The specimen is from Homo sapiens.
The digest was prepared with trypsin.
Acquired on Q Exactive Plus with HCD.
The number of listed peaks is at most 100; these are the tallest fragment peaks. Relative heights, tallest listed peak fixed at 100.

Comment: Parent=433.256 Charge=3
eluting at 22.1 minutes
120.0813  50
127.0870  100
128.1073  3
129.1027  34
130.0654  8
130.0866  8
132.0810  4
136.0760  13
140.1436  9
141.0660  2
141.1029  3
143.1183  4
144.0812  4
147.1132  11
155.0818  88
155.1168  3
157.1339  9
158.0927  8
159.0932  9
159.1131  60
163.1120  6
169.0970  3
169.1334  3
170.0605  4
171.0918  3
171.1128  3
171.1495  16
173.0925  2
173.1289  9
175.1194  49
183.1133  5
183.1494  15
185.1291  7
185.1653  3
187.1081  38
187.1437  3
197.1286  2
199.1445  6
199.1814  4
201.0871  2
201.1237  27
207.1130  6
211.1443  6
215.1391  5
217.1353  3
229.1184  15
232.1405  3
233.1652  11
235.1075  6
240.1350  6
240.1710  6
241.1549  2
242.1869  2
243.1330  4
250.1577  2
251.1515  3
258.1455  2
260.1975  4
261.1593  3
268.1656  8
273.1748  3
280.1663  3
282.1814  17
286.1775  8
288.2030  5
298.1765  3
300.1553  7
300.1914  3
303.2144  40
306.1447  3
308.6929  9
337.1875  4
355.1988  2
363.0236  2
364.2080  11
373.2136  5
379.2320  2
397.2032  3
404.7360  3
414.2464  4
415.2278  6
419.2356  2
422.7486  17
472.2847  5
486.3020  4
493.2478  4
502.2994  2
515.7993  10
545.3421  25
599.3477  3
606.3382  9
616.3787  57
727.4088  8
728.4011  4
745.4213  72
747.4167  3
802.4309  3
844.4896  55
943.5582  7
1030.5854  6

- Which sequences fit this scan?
  * GPLSVVEAIEKR: 99%

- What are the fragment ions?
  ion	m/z
a(2)	127.09
b(2)	155.08
int(AI-CO)	157.13
y(1)-NH3	158.09
int(SV-CO)	159.11
int(SV-H2O)	169.10
int(VV-CO)	171.15
int(EA-CO)	173.09
int(LS-CO)	173.13
y(1)	175.12
int(LS-H2O)	183.11
int(PL-CO)	183.15
int(AI)	185.13
int(SV)	187.11
int(VV)	199.14
int(EA)	201.09
int(LS)	201.12
int(PL)	211.14
int(IE-CO)	215.14
int(VE)	229.12
int(EK-H2O)	240.14
a(3)	240.17
int(IE)	243.13
b(3)-H2O	250.16
int(EK)	258.15
b(3)	268.17
y(4) 2+	273.17
int(PLS-H2O)	280.17
int(LSV-H2O)	282.18
int(SVV)	286.18
int(PLS)	298.18
int(VEA)	300.16
int(LSV)	300.19
y(2)	303.21
y(5) 2+	308.69
b(4)-H2O	337.19
b(4)	355.20
y(6)-H2O 2+	364.21
y(6) 2+	373.21
y(3)-H2O	414.25
y(3)-NH3	415.23
y(7) 2+	422.75
y(8) 2+	472.28
y(9) 2+	515.80
y(4)	545.34
y(5)-NH3	599.35
y(5)	616.38
y(6)-H2O	727.41
y(6)-NH3	728.40
y(6)	745.42
y(7)	844.49
y(8)	943.56
y(9)	1030.59

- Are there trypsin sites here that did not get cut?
  The peptide has 1, after K11.

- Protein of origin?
  Microtubule-actin cross-linking factor 1, isoforms 1/2/3/4/5 (MACF1, Q9UPN3), residues 1635 to 1646.